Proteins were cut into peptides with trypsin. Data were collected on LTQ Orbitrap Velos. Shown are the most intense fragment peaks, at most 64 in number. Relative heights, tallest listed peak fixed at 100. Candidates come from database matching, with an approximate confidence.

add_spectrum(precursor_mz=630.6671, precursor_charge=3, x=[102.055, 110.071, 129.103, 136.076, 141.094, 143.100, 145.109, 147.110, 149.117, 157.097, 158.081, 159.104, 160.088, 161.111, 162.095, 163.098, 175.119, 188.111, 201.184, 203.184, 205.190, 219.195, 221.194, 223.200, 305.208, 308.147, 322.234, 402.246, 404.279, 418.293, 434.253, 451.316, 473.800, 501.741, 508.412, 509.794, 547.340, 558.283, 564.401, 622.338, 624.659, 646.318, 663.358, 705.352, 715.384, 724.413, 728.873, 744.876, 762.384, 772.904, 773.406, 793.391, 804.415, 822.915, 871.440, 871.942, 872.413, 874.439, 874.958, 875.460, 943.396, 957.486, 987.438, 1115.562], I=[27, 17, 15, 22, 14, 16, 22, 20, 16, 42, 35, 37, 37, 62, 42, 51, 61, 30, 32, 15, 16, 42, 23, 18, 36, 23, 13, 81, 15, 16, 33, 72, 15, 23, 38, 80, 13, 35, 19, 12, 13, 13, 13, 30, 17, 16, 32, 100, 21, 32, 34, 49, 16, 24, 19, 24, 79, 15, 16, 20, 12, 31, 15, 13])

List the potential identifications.
[iTRAQ8plex]-EISLRDPEEN[Deamidated]VGAR
ID confidence: almost certain

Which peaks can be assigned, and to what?
- 102.055: imm(E)
- 175.119: y1
- 402.246: y4
- 434.253: b1
- 509.794: b6 2+
- 547.340: b2
- 624.659: precursor-H2O 3+
- 646.318: y6
- 728.873: y13 2+
- 744.876: b10 2+
- 822.915: b12 2+
- 872.413: y8
- 987.438: y9

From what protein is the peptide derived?
Uncharacterized protein (PTTT1_LOCUS29182, A0A8J9TF49), residues 82 to 95.

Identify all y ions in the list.
y1, y4, y6, y8, y9 and y13.

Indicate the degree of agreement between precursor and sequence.
Calc. m/z 630.6672, error -0.1 ppm.